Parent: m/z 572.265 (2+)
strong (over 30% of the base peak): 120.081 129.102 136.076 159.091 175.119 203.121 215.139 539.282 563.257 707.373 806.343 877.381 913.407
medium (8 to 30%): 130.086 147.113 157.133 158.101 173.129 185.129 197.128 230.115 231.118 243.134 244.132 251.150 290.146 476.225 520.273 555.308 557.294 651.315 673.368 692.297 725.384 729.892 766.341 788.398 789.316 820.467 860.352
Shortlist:
1) MVFDMGAGSTK, secure
Backbone bonds with an ion: 5 of 10 | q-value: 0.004 | Protein: Lumenal Hsp70 protein (LHS1, A0ABP0BPX8) | Residues the ladder does not order: M1-V2, G6-T10
Annotation:
mz,ion
120.081,Imm-F
129.102,y(1)-H2O
130.086,y(1)-NH3
147.113,y(1)
203.121,a(2)
231.118,b(2)
520.273,y(6)
563.257,precursor-H2O++
651.315,y(7)
766.341,y(8)
913.407,y(9)

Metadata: Organism(s): Sporothrix sp. The proteins had been digested by trypsin. Instrument: Orbitrap Exploris 480, HCD.